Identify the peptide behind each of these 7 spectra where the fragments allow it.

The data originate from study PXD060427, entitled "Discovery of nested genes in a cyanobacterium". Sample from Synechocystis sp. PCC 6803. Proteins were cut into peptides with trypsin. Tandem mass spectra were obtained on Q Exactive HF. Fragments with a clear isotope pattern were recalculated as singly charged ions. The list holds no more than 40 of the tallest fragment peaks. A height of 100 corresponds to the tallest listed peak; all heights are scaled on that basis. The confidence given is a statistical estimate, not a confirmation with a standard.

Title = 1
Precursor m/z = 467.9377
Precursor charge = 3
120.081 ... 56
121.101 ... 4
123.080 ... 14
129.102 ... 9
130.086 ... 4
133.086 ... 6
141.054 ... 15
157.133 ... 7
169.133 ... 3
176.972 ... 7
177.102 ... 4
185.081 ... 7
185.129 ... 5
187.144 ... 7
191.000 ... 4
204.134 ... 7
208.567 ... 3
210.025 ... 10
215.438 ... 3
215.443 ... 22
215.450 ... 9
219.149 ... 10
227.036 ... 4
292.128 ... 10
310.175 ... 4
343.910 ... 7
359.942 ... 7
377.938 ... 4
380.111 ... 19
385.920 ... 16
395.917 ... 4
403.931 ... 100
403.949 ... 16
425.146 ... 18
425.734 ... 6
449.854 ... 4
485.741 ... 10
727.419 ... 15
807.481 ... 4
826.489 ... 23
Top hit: SGFVAIVGRPNVGK isolated at M+1
Confidence in the match: 0.75
Assignments:
- 120.081: imm F
- 129.102: y1-H2O
- 130.086: y1-NH3
- 204.134: y2
- 292.128: b3
- 727.419: y7
- 826.489: y8

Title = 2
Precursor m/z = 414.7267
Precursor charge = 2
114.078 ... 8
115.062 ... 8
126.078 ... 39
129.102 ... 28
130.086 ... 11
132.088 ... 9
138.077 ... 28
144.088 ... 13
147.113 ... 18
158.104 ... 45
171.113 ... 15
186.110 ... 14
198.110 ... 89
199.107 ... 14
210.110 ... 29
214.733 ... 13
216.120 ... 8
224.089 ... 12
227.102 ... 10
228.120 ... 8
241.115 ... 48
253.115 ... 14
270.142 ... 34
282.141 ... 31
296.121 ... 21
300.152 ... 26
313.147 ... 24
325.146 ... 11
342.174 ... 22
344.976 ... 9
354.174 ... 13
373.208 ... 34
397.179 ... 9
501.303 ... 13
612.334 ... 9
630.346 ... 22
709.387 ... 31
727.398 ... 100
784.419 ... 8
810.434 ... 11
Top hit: TPEKPEK
Confidence in the match: 0.99
Monoisotopic mass: 827.4389 Da
Bond coverage: 5 of 6
Assignments:
- 129.102: y1-H2O
- 130.086: y1-NH3
- 147.113: y1
- 171.113: a2
- 199.107: b2
- 300.152: a3
- 373.208: y3
- 501.303: y4
- 612.334: y5-H2O
- 630.346: y5
- 709.387: y6-H2O
- 727.398: y6

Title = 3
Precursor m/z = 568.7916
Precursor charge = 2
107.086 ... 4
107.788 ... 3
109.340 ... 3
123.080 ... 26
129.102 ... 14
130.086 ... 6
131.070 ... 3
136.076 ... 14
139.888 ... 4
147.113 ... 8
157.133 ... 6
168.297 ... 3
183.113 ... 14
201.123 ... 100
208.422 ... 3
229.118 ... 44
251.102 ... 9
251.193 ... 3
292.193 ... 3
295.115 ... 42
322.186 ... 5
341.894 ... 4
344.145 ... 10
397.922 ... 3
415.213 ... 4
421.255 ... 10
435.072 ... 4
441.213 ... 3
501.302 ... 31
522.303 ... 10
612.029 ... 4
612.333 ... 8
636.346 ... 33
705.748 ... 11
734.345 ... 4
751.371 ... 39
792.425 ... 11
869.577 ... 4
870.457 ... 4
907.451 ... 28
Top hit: DLDYQPTGVK isolated at M+1
Confidence in the match: 0.45
Assignments:
- 129.102: y1-H2O
- 130.086: y1-NH3
- 136.076: imm Y
- 147.113: y1
- 201.123: a2
- 229.118: b2
- 344.145: b3
- 501.302: y5
- 612.333: y6-NH3
- 792.425: y7
- 907.451: y8

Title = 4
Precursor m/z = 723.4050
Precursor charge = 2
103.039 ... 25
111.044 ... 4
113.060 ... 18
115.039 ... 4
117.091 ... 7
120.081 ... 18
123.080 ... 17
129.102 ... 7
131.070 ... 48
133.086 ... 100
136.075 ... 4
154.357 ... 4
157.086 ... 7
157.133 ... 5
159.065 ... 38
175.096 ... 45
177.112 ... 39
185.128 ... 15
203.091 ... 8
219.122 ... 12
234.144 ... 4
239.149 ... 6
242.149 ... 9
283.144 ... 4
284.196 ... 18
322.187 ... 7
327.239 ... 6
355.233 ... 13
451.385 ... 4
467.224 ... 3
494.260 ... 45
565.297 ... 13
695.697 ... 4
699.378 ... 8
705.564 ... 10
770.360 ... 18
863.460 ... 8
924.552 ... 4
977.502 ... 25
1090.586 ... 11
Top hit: LGLAINGQIAPYSK isolated at M+1
Confidence in the match: 0.85
Monoisotopic mass: 1443.8086 Da
Bond coverage: 7 of 13
Assignments:
- 129.102: y1-H2O
- 136.075: imm Y
- 234.144: y2
- 242.149: internal GLA
- 284.196: b3
- 327.239: a4
- 355.233: b4
- 494.260: y4
- 565.297: y5
- 863.460: y8
- 977.502: y9
- 1090.586: y10

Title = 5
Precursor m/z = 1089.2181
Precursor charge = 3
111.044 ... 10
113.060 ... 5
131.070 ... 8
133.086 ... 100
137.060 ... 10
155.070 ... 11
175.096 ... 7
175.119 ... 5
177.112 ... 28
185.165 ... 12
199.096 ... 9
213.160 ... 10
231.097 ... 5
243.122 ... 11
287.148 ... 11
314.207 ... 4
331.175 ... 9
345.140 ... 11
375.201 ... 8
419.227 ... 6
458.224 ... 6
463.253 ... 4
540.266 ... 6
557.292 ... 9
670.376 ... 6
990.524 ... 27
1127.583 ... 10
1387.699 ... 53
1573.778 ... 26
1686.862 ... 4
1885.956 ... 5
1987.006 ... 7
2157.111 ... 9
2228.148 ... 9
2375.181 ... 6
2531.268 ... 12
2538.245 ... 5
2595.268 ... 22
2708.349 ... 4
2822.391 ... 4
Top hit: IVTENIGYM(+15.99)AGLTAQIWPYHPEEYLAIR isolated at M+1
Confidence in the match: 0.99
Monoisotopic mass: 3263.6325 Da
Bond coverage: 17 of 27
Assignments:
- 175.119: y1
- 185.165: a2
- 213.160: b2
- 231.097: internal TE
- 314.207: b3
- 345.140: internal TEN
- 458.224: internal TENI
- 540.266: b5-NH3
- 557.292: b5
- 670.376: b6
- 990.524: y8
- 1127.583: y9
- 1387.699: y11
- 1573.778: y12
- 1686.862: y13
- 1885.956: y15
- 1987.006: y16
- 2157.111: y18
- 2228.148: y19
- 2375.181: y20
- 2531.268: y22-CH4SO
- 2538.245: y21
- 2595.268: y22
- 2708.349: y23
- 2822.391: y24

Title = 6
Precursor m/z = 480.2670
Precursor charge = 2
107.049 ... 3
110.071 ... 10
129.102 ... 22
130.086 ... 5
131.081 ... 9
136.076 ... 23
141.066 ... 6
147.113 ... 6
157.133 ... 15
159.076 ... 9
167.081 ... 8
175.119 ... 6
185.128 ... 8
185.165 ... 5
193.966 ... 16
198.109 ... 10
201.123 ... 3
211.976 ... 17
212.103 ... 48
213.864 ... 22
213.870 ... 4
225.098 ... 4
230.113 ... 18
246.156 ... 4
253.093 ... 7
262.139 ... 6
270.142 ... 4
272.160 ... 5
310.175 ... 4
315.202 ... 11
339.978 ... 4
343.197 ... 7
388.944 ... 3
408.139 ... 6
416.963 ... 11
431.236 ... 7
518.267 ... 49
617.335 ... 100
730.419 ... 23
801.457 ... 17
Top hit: ASAIVSNAAR
Confidence in the match: 0.99
Monoisotopic mass: 958.5196 Da
Bond coverage: 7 of 9
Assignments:
- 131.081: a2
- 141.066: b2-H2O
- 157.133: internal AI-CO
- 159.076: b2
- 175.119: y1
- 185.128: internal AI
- 212.103: b3-H2O
- 230.113: b3
- 246.156: y2
- 272.160: internal SAI
- 315.202: a4
- 343.197: b4
- 431.236: y4
- 518.267: y5
- 617.335: y6
- 730.419: y7
- 801.457: y8

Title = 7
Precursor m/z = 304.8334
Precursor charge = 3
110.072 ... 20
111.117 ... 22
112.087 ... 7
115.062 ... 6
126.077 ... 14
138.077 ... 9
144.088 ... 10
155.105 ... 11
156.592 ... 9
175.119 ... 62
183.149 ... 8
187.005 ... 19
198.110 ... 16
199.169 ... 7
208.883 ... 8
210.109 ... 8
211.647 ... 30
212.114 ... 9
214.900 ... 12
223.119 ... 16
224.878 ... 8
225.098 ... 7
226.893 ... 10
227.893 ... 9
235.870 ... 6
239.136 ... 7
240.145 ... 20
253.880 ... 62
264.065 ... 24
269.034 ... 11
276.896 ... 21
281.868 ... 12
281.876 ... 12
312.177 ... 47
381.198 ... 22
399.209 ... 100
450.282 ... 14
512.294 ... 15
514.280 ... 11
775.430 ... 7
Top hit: M(+15.99)RPLSHR
Confidence in the match: 0.95
Monoisotopic mass: 911.4760 Da
Bond coverage: 4 of 6
Assignments:
- 110.072: imm H
- 112.087: imm R-NH3
- 156.592: y2++
- 175.119: y1
- 240.145: b2-CH4SO
- 312.177: y2
- 381.198: y3-H2O
- 399.209: y3
- 450.282: b4-CH4SO
- 512.294: y4
- 514.280: b4